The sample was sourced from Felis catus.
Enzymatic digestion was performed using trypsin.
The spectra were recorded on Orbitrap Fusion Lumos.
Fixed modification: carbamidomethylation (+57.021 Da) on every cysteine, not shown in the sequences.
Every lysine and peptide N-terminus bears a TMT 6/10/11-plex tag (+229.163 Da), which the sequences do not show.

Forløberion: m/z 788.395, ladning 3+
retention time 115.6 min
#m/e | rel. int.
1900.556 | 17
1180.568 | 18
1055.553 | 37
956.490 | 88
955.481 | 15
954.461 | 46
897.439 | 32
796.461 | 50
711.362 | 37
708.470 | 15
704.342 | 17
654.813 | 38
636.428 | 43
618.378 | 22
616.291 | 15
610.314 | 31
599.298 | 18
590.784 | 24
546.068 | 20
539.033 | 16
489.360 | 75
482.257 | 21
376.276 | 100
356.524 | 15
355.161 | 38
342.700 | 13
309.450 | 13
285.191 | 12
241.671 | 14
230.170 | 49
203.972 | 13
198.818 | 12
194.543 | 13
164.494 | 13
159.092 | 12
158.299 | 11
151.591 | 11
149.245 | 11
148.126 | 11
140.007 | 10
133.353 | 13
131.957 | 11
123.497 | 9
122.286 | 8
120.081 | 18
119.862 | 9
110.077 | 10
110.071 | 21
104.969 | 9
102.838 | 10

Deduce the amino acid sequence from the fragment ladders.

Converting the precursor at m/z 788.395 (3+) to neutral mass gives 2362.163 Da.

y series, reading in from the C-terminus, initial value water plus a proton (19.018):
y1 376.276: +357.258 = K(+229.16)
y2 489.360: +113.084 = L/I
y3 636.428: +147.068 = F
y4 796.461: +160.033 = C(+57.02)
y5 956.490: +160.029 = C(+57.02)
y6 1055.553: +99.063 = V
End of the y ladder to MH+: 1307.62 = residues not identified by this step

Start at 1.007 (a proton) and follow the b series from the N-terminus:
b2 482.257: +481.250 = tentatively D + H, after taking off the terminal +229.16, order unknown
b3 610.314: +128.057 = Q
b4 711.362: +101.048 = T
b5 897.439: +186.077 = W
b6 954.461: +57.022 = G
b8 1180.568: +226.107 = tentatively E + P, order unknown

Across the two ladders, b 1180.568 to the complement of y 1055.553: 128.06 = Q

From these steps alone: <481.250>QTWG<226.107>QVCCFLK. L stands for leucine or isoleucine, which have the same mass.

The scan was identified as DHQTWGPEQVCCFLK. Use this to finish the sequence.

[TMT6plex]-DH accounts for the 481.250 gap (calc. 481.249).
PE accounts for the 226.107 gap (calc. 226.095).
The whole peptide comes to 2362.160 Da, against 2362.163 measured.

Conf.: high, 99%
Marked peaks:
* 376.28 = y1
* 489.36 = y2
* 636.43 = y3
* 796.46 = y4
* 956.49 = y5
* 1055.55 = y6
* 482.26 = b2
* 610.31 = b3
* 711.36 = b4
* 897.44 = b5
* 954.46 = b6
* 1180.57 = b8
* 590.78 = b8^2+
* 654.81 = b9^2+
* 704.34 = b10^2+
* 355.16 = internal PEQ
* 110.07 = immonium H
* 120.08 = immonium F
* 159.09 = immonium W
* 230.17 = intact tag